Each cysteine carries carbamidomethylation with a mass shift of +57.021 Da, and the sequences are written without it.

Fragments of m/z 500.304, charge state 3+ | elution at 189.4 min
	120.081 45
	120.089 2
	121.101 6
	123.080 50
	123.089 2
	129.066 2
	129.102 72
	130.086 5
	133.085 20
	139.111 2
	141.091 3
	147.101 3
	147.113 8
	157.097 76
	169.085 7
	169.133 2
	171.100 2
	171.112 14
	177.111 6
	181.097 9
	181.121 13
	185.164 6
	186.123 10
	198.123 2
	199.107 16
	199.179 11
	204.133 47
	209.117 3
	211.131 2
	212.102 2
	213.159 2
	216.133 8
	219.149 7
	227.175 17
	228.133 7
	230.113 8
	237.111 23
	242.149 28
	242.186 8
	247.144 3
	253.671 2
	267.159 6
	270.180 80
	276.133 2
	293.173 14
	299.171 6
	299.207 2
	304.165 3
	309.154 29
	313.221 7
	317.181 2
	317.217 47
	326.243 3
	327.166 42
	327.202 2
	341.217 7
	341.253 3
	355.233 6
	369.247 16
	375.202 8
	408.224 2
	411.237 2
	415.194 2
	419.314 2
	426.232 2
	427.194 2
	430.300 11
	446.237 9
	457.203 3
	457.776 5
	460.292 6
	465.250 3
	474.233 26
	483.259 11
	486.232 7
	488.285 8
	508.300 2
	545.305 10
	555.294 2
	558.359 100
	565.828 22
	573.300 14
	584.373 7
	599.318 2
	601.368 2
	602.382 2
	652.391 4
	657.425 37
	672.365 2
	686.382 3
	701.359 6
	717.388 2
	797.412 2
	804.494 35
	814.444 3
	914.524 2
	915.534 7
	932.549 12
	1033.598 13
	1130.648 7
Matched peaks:
  147.113 y1 +K
  204.133 y2 +G
  317.217 y3 +I
  430.300 y4 +I
  558.359 y6 +GA
  657.425 y7 +V
  804.494 y8 +F
  932.549 y9 +Q
  1033.598 y10 +T
  1130.648 y11 +P
  565.828 y11++
  157.097 b1 +(+43.01)-I
  270.180 b2 +L
  369.247 b3 +V
  130.086 y1-NH3
  186.123 y2-H2O
  299.207 y3-H2O
  915.534 y9-NH3
  508.300 y10-H2O++
  129.102 a1
  242.186 a2
  341.253 a3
  129.066 int(GA)
  171.112 int(IG)
  181.097 int(PT-H2O)
  185.164 int(LV-CO)
  199.107 int(PT)
  199.179 int(II-CO)
  212.102 int(TQ-H2O)
  213.159 int(LV)
  219.149 int(FV-CO)
  227.175 int(II)
  228.133 int(VGA)
  230.113 int(TQ)
  242.149 int(GAI)
  247.144 int(FV)
  276.133 int(QF)
  304.165 int(FVG)
  309.154 int(PTQ-H2O)
  327.166 int(PTQ)
  341.217 int(VGAI)
  355.233 int(GAII)
  375.202 int(QFV)
  426.232 int(VPTQ)
  474.233 int(PTQF)
  573.300 int(PTQFV)
  120.081 Imm-F
Best match: (+43.01)-ILVPTQFVGAIIGK
ID confidence: about even
Not ruled out: (+43.01)-LLVPTQFVGAIIGK (about even)
Mass alone cannot separate the I and L versions.
Observed mass: 1497.890 Da

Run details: In terms of species, the sample is from Homo sapiens. Recorded for this sample: run type: fraction series; strain: HEK293; material: cells; dose: 1 mg peptide; fraction: 04. Protease: trypsin. For these spectra the fragmentation method was HCD.